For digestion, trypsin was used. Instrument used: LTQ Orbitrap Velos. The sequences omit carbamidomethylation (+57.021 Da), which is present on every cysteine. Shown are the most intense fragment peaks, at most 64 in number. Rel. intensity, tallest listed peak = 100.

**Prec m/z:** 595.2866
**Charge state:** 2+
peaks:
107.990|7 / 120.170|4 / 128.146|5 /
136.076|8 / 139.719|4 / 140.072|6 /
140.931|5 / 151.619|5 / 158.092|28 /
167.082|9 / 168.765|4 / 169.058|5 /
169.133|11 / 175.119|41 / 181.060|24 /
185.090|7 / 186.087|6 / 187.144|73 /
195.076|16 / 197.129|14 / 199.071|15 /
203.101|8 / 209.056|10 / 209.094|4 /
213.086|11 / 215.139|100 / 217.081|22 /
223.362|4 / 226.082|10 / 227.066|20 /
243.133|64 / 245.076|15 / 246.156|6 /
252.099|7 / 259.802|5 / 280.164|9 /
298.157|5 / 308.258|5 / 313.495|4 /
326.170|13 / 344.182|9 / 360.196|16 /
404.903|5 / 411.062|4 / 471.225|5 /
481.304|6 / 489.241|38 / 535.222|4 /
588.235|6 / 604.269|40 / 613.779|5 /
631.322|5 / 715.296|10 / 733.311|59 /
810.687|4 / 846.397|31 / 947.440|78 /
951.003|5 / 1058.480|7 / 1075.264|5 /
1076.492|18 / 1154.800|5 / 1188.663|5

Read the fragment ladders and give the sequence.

The precursor ion at m/z 595.2866 carries charge 2+, so its neutral mass is 1188.559 Da.

y ladder (C-terminus first), start = water + proton (19.018):
y1 175.119: +156.101 = R
y2 246.156: +71.037 = A
y3 360.196: +114.040 = N
y4 489.241: +129.045 = E
y5 604.269: +115.028 = D
y6 733.311: +129.042 = E
y7 846.397: +113.086 = L/I
y8 947.440: +101.043 = T
y9 1076.492: +129.052 = E
Intact peptide (MH+) less the final y ion: 113.07 = L/I

b series, read from the N-terminus, beginning at a proton (1.007):
b2 243.133: +242.126 = a gap (could be E + L/I, or K + N, in either order)
b3 344.182: +101.049 = T

The peptide IETLEDENAR is the match, with a theoretical mass of 1188.562 Da. The mass differences alone cannot distinguish L from I.

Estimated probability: 0.99
Fragment matches: 215.139 [a2]; 947.440 [y8]; 243.133 [b2]; 733.311 [y6]; 175.119 [y1]; 604.269 [y5]; 489.241 [y4]; 846.397 [y7]; 158.092 [y1-NH3]; 217.081 [internal-ED-CO]; 227.066 [internal-ED-H2O]; 1076.492 [y9]; 360.196 [y3]; 245.076 [internal-ED]; 326.170 [b3-H2O]; 715.296 [y6-H2O]; 344.182 [b3]; 1058.480 [y9-H2O]; 246.156 [y2]; 186.087 [internal-NA]